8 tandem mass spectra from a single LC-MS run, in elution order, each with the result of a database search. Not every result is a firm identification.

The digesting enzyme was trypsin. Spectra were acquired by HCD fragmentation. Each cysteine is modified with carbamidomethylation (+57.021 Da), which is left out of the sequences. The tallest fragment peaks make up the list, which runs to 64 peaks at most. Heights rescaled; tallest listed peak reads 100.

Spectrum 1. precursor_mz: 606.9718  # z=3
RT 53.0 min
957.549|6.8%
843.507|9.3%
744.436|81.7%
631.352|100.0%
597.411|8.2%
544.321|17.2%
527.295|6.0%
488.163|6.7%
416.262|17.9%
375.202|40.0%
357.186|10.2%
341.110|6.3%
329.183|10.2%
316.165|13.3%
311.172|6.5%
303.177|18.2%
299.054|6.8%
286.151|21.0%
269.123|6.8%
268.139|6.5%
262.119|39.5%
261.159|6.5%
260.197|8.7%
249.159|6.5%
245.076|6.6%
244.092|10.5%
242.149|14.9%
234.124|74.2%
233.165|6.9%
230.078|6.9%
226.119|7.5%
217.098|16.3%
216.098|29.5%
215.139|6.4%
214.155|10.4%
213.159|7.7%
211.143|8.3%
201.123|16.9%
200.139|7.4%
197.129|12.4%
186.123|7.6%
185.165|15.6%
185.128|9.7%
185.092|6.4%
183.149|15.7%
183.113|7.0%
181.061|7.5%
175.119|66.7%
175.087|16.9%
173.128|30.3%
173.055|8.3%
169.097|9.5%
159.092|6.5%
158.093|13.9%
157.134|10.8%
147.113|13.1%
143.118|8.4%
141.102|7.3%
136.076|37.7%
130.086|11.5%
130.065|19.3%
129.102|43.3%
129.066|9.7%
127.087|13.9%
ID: NFLAGDEDNVISQIQR - very high, 99%
Order not shown by the fragments: N1-F2, A4-D8
Peak identities: 175.119 = y_1; 303.177 = y_2; 416.262 = y_3; 544.321 = y_4; 631.352 = y_5; 744.436 = y_6; 843.507 = y_7; 957.549 = y_8; 262.119 = b_2; 375.202 = b_3; 158.093 = y_1-NH3; 286.151 = y_2-NH3; 527.295 = y_4-NH3; 234.124 = a_2; 129.066 = int AG; 157.134 = int LA-CO; 173.055 = int GD; 173.128 = int IS-CO; 183.113 = int IS-H2O; 185.128 = int LA; 185.165 = int VI-CO; 201.123 = int IS; 213.159 = int VI; 214.155 = int QI-CO; 216.098 = int SQ; 230.078 = int DN; 233.165 = int FL-CO; 242.149 = int QI; 244.092 = int AGD; 245.076 = int DE; 261.159 = int FL; 311.172 = int ISQ-H2O; 329.183 = int ISQ

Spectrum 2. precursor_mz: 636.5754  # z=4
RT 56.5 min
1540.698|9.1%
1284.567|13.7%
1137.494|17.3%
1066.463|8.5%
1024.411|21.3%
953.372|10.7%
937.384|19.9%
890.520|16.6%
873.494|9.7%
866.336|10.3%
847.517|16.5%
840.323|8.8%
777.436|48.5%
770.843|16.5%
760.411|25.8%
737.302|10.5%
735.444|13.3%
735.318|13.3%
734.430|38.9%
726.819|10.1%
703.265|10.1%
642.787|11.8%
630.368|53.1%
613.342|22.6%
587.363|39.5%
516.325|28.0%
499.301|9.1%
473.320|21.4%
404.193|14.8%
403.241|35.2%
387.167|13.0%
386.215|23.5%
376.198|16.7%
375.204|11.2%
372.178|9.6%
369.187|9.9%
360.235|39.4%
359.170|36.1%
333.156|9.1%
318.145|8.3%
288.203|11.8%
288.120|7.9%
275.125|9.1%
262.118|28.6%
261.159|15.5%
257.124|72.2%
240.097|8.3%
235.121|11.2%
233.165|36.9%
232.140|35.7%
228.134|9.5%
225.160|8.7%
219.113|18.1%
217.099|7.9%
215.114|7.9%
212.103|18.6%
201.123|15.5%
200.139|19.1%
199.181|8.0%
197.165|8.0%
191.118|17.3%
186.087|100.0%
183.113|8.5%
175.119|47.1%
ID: ANAFLSPHHYDSEAILFNIK(carb)GR - high, 90%
Order not shown by the fragments: A1-N2, L5-E13
Peak identities: 175.119 = y_1; 232.140 = y_2; 403.241 = y_3; 516.325 = y_4; 630.368 = y_5; 777.436 = y_6; 890.520 = y_7; 186.087 = b_2; 257.124 = b_3; 404.193 = b_4; 735.318 = b_13++; 770.843 = b_14++; 215.114 = y_2-NH3; 386.215 = y_3-NH3; 499.301 = y_4-NH3; 613.342 = y_5-NH3; 760.411 = y_6-NH3; 873.494 = y_7-NH3; 240.097 = b_3-NH3; 387.167 = b_4-NH3; 726.819 = b_13-NH3++; 376.198 = a_4; 183.113 = int LS-H2O; 191.118 = int AF-CO; 200.139 = int NI-CO; 201.123 = int LS; 219.113 = int AF; 228.134 = int NI; 233.165 = int FL-CO; 235.121 = int PH; 261.159 = int FL; 262.118 = int FN; 275.125 = int HH; 288.120 = int SEA; 333.156 = int NAF; 372.178 = int PHH; 375.204 = int LFN; 737.302 = int PHHYDS

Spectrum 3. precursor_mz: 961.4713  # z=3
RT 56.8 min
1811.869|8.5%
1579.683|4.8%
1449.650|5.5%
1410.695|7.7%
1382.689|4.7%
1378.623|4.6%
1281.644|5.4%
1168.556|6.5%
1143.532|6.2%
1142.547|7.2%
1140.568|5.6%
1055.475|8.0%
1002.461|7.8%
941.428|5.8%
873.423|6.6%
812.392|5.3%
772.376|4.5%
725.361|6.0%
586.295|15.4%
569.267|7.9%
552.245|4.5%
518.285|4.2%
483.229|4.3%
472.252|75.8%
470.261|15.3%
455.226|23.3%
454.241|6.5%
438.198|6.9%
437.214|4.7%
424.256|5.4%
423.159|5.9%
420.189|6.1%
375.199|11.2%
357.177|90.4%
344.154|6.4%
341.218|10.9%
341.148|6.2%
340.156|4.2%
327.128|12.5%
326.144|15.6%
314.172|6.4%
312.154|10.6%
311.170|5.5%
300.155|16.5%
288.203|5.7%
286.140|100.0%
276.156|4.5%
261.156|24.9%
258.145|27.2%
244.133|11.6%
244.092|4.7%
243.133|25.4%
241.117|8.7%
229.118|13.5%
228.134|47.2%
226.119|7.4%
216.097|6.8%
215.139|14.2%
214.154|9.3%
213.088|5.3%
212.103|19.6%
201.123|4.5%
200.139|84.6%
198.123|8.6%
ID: no peptide assigned

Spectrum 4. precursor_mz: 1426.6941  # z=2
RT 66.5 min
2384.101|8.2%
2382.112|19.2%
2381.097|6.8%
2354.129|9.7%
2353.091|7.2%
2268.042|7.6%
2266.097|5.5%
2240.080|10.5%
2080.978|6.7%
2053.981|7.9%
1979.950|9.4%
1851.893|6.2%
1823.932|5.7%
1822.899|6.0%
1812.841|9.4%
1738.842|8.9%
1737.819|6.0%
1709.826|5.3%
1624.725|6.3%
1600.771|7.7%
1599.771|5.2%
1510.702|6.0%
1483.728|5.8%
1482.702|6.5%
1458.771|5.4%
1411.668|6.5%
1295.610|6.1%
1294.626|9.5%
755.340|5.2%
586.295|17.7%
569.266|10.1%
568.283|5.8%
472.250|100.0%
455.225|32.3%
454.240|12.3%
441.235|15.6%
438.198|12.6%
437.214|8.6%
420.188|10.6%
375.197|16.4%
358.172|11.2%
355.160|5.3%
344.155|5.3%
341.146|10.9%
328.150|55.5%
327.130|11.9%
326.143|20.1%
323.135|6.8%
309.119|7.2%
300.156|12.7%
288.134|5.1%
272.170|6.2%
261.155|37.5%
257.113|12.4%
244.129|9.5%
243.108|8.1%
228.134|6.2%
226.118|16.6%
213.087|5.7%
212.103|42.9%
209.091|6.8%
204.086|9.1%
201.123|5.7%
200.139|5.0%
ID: (fo)-LDALEPDNRIESEGGLIETWNPNNK - high, 85%
Order not shown by the fragments: L1-D2, E5-E11, S12-E13, I17-E18, N24-K25
Peak identities: 261.155 = y_2; 375.197 = y_3; 472.250 = y_4; 586.295 = y_5; 257.113 = b_2; 328.150 = b_3; 441.235 = b_4; 1294.626 = b_11; 1510.702 = b_13; 1624.725 = b_15; 1737.819 = b_16; 1979.950 = b_18; 2080.978 = b_19; 2381.097 = b_21; 244.129 = y_2-NH3; 358.172 = y_3-NH3; 454.240 = y_4-H2O; 455.225 = y_4-NH3; 569.266 = y_5-NH3; 755.340 = y_6-NH3; 2053.981 = y_18-NH3; 2266.097 = y_20-NH3; 300.156 = a_3; 1482.702 = a_13; 1709.826 = a_16; 212.103 = int NP; 213.087 = int PD; 228.134 = int GGL; 288.134 = int TW; 326.143 = int NPN; 327.130 = int PDN

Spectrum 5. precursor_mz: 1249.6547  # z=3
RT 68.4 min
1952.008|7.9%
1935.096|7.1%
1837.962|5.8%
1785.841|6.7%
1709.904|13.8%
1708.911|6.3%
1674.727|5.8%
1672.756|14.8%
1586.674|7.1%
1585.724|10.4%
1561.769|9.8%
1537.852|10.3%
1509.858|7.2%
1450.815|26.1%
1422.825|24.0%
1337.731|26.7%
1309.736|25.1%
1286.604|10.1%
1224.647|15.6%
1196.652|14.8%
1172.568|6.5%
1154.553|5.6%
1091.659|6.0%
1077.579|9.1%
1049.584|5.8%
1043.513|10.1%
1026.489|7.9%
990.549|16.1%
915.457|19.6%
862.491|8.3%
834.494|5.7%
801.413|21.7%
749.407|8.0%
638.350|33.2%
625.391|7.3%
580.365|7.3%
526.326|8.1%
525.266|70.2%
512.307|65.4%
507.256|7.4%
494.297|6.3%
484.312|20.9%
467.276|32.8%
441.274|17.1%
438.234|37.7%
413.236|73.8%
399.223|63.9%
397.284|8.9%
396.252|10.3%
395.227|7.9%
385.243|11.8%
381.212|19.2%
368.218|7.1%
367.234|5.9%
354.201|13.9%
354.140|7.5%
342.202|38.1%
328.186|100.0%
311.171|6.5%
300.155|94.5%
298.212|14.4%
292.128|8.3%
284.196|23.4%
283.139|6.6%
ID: VLDLAIPVNRPGQLQSFLLSGNQNQ(deam)QNYLSGFSK - low, 55% / VLDLAIPVNRPGQLQSFLLSGNQN(deam)QQNYLSGFSK - very low, 35%
Peak identities under the best match: 381.212 = y_3; 438.234 = y_4; 525.266 = y_5; 638.350 = y_6; 801.413 = y_7; 915.457 = y_8; 1043.513 = y_9; 1286.604 = y_11; 1585.724 = y_14; 1672.756 = y_15; 1785.841 = y_16; 328.186 = b_3; 441.274 = b_4; 512.307 = b_5; 625.391 = b_6; 1091.659 = b_10; 507.256 = y_5-H2O; 1026.489 = y_9-NH3; 1154.553 = y_10-H2O; 494.297 = b_5-H2O; 484.312 = a_5; 283.139 = int PGQ; 292.128 = int SGF; 298.212 = int LAI; 300.155 = int DLA; 311.171 = int PVN; 342.202 = int LDL; 413.236 = int LDLA

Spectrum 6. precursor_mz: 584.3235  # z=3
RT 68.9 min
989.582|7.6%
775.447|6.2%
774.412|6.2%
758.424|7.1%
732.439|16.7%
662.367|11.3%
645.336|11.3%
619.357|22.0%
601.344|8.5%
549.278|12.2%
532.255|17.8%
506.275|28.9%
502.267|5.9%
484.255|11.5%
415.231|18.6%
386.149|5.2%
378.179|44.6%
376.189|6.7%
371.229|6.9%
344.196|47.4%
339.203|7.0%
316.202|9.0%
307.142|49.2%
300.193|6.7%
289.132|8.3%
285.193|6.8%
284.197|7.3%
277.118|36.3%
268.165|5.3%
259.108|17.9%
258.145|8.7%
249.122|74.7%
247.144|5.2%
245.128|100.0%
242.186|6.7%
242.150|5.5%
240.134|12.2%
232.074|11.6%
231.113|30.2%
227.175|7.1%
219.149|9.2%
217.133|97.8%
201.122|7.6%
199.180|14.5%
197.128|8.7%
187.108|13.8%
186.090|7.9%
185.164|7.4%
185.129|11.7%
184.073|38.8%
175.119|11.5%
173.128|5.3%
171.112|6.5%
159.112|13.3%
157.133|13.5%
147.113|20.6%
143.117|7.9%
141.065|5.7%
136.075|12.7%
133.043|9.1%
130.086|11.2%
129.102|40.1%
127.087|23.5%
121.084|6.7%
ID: EFVPFVASVLIK(carb)ACK - moderate, 75%
Peak identities: 147.113 = y_1; 307.142 = y_2; 378.179 = y_3; 549.278 = y_4; 662.367 = y_5; 775.447 = y_6; 277.118 = b_2; 376.189 = b_3; 129.102 = y_1-H2O; 130.086 = y_1-NH3; 289.132 = y_2-H2O; 532.255 = y_4-NH3; 645.336 = y_5-NH3; 758.424 = y_6-NH3; 259.108 = b_2-H2O; 249.122 = a_2; 240.134 = int VAS-H2O; 258.145 = int VAS; 300.193 = int SVL; 344.196 = int FVP; 371.229 = int ASVL; 415.231 = int PFVA; 502.267 = int PFVAS; 133.043 = immonium C(cam)

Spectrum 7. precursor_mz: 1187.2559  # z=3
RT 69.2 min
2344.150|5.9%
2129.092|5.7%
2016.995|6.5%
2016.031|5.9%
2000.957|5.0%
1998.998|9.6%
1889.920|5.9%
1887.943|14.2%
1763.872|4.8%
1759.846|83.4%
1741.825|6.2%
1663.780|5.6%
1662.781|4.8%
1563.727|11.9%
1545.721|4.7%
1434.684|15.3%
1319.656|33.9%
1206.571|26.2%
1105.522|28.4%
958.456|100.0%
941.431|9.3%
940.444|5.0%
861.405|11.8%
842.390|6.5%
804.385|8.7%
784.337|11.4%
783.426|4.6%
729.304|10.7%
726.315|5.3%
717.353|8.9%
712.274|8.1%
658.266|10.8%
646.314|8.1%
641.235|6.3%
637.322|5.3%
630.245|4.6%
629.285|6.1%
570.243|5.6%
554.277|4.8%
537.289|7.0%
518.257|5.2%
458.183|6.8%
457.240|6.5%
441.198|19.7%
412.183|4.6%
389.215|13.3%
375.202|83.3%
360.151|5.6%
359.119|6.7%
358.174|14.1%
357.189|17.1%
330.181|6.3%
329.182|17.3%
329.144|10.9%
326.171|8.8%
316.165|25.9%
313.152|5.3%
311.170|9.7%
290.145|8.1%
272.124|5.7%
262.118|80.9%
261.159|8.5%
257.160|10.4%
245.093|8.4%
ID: NFLAGE(me)EDNVISQIQKPVEDLTFPGSAQEVDR - very low, 35% / NFLAGEE(me)DNVISQIQKPVEDLTFPGSAQEVDR - very low, 35% / NFLAGEED(me)NVISQIQKPVEDLTFPGSAQEVDR - very low, 15%
Peak identities under the best match: 290.145 = y_2; 389.215 = y_3; 518.257 = y_4; 717.353 = y_6; 804.385 = y_7; 861.405 = y_8; 958.456 = y_9; 1105.522 = y_10; 1206.571 = y_11; 1319.656 = y_12; 1434.684 = y_13; 1563.727 = y_14; 1662.781 = y_15; 1759.846 = y_16; 1887.943 = y_17; 2129.092 = y_19; 262.118 = b_2; 375.202 = b_3; 646.314 = b_6; 940.444 = y_9-H2O; 941.431 = y_9-NH3; 1545.721 = y_14-H2O; 1741.825 = y_16-H2O; 245.093 = b_2-NH3; 357.189 = b_3-H2O; 358.174 = b_3-NH3; 629.285 = b_6-NH3; 257.160 = int QK; 261.159 = int FL; 272.124 = int AGE(me); 311.170 = int ISQ-H2O; 313.152 = int PGSA; 326.171 = int PVE; 329.144 = int DNV; 329.182 = int ISQ; 359.119 = int EDN; 441.198 = int PVED; 457.240 = int SQIQ; 554.277 = int PVEDL; 1663.780 = y_15 isotope

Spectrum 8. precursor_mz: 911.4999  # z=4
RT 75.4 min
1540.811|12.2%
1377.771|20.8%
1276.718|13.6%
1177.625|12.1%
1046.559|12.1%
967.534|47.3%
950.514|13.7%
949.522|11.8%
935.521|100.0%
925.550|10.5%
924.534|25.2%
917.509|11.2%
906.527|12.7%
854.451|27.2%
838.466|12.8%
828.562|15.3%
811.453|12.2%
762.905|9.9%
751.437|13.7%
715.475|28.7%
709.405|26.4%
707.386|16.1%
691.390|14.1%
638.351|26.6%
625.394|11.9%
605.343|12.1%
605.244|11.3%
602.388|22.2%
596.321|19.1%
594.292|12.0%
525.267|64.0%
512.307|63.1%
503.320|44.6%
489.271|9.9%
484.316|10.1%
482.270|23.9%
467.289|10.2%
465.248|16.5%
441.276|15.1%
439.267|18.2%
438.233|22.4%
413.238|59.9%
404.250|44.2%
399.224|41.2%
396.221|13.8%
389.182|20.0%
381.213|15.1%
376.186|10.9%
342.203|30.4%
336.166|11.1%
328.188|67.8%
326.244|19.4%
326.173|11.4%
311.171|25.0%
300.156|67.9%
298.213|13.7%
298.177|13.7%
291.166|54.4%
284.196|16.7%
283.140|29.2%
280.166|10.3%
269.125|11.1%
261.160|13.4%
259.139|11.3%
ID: VLDLALPVNRPGQLQSFLLSGSQNQQSILSGFSK via the M+1 peak - high, 85%
Order not shown by the fragments: V1-D3, P7-Q26, F32-K34
Peak identities: 381.213 = y_3; 438.233 = y_4; 525.267 = y_5; 638.351 = y_6; 751.437 = y_7; 838.466 = y_8; 328.188 = b_3; 441.276 = b_4; 512.307 = b_5; 625.394 = b_6; 484.316 = a_5; 283.140 = int PGQ; 298.213 = int LAL; 300.156 = int DLA; 311.171 = int PVN; 342.203 = int LDL; 396.221 = int PGQL; 413.238 = int LDLA